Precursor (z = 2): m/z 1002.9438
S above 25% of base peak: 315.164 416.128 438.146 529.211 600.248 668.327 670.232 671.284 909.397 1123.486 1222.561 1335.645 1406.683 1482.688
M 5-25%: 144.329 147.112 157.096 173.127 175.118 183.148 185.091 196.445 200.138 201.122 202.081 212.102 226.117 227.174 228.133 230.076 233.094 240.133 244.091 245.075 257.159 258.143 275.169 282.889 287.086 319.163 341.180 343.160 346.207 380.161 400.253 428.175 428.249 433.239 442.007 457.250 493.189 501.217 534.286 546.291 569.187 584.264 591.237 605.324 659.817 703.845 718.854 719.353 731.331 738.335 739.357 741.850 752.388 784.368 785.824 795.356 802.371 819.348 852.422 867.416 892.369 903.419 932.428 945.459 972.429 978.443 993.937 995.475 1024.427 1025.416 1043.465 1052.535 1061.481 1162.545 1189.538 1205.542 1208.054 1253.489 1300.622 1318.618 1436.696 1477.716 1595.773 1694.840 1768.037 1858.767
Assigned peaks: 147.11 = y1 +K, 275.17 = y2 +Q, 346.21 = y3 +A, 433.24 = y4 +S, 534.29 = y5 +T, 605.32 = y6 +A, 752.39 = y7 +F, 867.42 = y8 +D, 995.48 = y9 +Q, 1335.65 = y12 +PDK, 668.33 = y12 2+, 1436.70 = y13 +T, 718.85 = y13 2+, 784.37 = y14 2+ +M, 438.15 = b3 +C(+39.99)FF, 569.19 = b4 +M, 670.23 = b5 +T, 1253.49 = b10, 1858.77 = b16, 257.16 = y2-H2O, 258.14 = y2-NH3, 978.44 = y9-NH3, 1318.62 = y12-NH3, 659.82 = y12-NH3 2+, 993.94 = prec-H2O 2+, 341.18 = int PDK, 380.16 = int FMT, 584.26 = int PDKQD, 731.33 = int PDKQDF, 719.35 = y13 2+ iso1
Likeliest peptide: C(+39.99)FFMTPDKQDFATSAQK (70%)
Precursor neutral mass: 2003.873 Da

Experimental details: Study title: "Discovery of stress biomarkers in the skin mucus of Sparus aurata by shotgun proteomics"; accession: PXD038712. organism=Sparus aurata. The peptides come from proteins digested with trypsin. Mass spectrometer: Q Exactive.